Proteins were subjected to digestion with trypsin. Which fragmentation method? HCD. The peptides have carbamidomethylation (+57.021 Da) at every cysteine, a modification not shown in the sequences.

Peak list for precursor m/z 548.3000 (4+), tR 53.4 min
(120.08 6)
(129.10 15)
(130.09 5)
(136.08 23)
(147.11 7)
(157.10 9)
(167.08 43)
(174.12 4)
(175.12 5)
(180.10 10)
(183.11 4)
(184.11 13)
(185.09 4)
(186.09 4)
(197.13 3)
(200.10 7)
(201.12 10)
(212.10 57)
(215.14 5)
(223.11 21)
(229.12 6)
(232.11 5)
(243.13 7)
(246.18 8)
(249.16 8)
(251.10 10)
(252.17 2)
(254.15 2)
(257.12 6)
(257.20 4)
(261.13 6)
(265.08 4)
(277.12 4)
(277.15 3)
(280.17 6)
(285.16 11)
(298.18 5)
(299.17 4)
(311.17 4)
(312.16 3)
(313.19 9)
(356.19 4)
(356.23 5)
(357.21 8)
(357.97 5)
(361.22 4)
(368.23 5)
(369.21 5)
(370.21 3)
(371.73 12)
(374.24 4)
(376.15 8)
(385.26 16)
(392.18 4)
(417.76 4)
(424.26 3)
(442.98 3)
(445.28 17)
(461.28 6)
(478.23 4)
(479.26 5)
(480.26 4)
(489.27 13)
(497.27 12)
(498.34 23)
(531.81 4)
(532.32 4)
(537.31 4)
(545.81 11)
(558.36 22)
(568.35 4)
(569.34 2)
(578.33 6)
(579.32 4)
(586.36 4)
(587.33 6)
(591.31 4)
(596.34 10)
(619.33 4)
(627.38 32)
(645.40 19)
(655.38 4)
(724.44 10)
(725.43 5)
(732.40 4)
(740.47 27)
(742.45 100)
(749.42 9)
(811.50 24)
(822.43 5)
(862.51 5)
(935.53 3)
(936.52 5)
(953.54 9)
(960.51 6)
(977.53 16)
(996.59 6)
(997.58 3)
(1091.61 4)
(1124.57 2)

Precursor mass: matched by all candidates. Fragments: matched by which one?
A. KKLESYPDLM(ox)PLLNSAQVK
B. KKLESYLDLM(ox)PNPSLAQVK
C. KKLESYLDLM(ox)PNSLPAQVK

B; KKLESYLDLM(ox)PNPSLAQVK.

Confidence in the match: very strong
Fragment annotation: y1+ (147.11), y2+ (246.18), y3+ (374.24), y4+ (445.28), y5+ (558.36), y6+ (645.40), y7+ (742.45), y7++ (371.73), y9+ (953.54), b2+ (257.20), b2++ (129.10), b5+ (586.36), b6+ (749.42), b7+ (862.51), b8+ (977.53), b8++ (489.27), b9++ (545.81), b10++ (619.33), y1-NH3+ (130.09), y3-H2O+ (356.23), y3-NH3+ (357.21), y6-H2O+ (627.38), y7-H2O+ (724.44), y9-H2O+ (935.53), y9-NH3+ (936.52), b5-H2O+ (568.35), b5-NH3+ (569.34), b6-NH3+ (732.40), b8-NH3+ (960.51), b8-H2O++ (480.26), internal-PS-CO (157.10), internal-PS-H2O (167.08), internal-SL-H2O (183.11), internal-PN-CO (184.11), internal-PS (185.09), internal-AQ (200.10), internal-SL (201.12), internal-PN (212.10), internal-LE-CO (215.14), internal-SY-CO (223.11), internal-LD (229.12), internal-LE (243.13), internal-YL-CO (249.16), internal-SY (251.10), internal-LM(ox) (261.13), internal-YL (277.15), internal-PSL-H2O (280.17), internal-PSL (298.18), internal-AQV (299.17), internal-LAQ (313.19), internal-PSLA (369.21), internal-DLM(ox) (376.15), internal-YLD (392.18), internal-PSLAQ (497.27), internal-PSLAQV (596.34), imm. Y (136.08)